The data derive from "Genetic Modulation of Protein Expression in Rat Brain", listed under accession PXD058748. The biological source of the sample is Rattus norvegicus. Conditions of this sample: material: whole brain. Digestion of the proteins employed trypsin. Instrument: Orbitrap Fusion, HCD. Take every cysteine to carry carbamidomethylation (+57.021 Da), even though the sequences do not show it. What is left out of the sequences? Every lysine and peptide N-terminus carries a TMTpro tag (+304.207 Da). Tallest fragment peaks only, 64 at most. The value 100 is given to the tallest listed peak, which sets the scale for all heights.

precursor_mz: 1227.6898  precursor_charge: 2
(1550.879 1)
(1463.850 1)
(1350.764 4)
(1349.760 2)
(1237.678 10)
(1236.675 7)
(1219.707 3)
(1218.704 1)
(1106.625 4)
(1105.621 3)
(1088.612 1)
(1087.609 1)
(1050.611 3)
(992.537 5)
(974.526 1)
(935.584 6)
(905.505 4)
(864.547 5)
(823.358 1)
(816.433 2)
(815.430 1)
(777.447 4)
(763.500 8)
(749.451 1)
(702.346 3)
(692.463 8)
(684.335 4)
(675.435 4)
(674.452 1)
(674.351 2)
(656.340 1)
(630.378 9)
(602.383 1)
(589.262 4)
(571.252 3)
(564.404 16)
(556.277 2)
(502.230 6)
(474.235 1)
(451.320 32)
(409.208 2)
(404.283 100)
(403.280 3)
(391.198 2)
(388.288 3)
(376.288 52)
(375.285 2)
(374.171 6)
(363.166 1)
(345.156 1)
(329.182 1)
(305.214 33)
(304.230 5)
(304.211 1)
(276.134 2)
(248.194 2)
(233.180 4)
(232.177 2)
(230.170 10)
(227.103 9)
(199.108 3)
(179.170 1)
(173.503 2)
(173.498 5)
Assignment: VPEFQSLIGEDATAQLK
Confidence: 99%
Other candidates: none
Formula: C98[13C]14H182N22[15N]4O34
Mass error: -0.5 ppm
Backbone bonds with an ion: 14 of 16
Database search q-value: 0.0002
Source protein: Mannose-6-phosphate isomerase (Mpi, Q68FX1)
Protein positions: 164-180
Organism: Rattus norvegicus
Precursor neutral mass: 2453.365 Da
Order taken from the database: P2-E3, G9-E10
Annotated peaks:
- y1, 451.320
- y2, 564.404
- y3, 692.463
- y4, 763.500
- y5, 864.547
- y6, 935.584
- y7, 1050.611
- y9, 1236.675
- y10, 1349.760
- b1, 404.283
- b3, 630.378
- b4, 777.447
- b5, 905.505
- b6, 992.537
- b7, 1105.621
- b8, 1218.704
- y3-H2O, 674.452
- y3-NH3, 675.435
- b6-H2O, 974.526
- b7-H2O, 1087.609
- a1, 376.288
- a3, 602.383
- a4, 749.451
- PE-CO internal, 199.108
- PE internal, 227.103
- FQ internal, 276.134
- QSL internal, 329.182
- FQS-H2O internal, 345.156
- FQS internal, 363.166
- PEF internal, 374.171
- PEFQ internal, 502.230
- PEFQS internal, 589.262
- PEFQSL internal, 702.346
- intact tag, 305.214
- b7-H2O+i, 1088.612
- y9+i, 1237.678